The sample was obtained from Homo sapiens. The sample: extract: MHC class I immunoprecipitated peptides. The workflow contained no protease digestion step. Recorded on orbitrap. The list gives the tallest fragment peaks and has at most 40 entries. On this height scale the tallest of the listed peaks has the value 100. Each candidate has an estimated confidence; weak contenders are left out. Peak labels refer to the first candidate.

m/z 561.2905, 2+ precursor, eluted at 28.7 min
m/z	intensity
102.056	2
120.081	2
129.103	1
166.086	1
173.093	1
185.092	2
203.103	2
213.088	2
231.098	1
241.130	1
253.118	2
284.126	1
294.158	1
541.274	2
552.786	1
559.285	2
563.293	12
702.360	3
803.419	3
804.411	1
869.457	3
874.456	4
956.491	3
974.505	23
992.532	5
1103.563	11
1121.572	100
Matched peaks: 166.09 [y1], 253.12 [y2], 563.29 [y5], 992.53 [y9], 231.10 [b2], 559.29 [b5], 869.46 [b8], 956.49 [b9], 803.42 [y7-NH3], 874.46 [y8-NH3], 213.09 [b2-H2O], 284.13 [b3-H2O], 541.27 [b5-H2O], 102.06 [a1], 203.10 [a2], 1121.57 [precursor], 120.08 [imm F]
Plausible peptides: {"ETATRPGRSF": 0.99}
PTMs: none; Formula: C47H76N16O16; Theoretical neutral mass: 1120.5625 Da; Error: +3.5 ppm; Protein match: Prolyl 3-hydroxylase 3 (P3H3, Q8IVL6); Organism: Homo sapiens; Order not fixed by the main ion series: A3-R5, P6-R8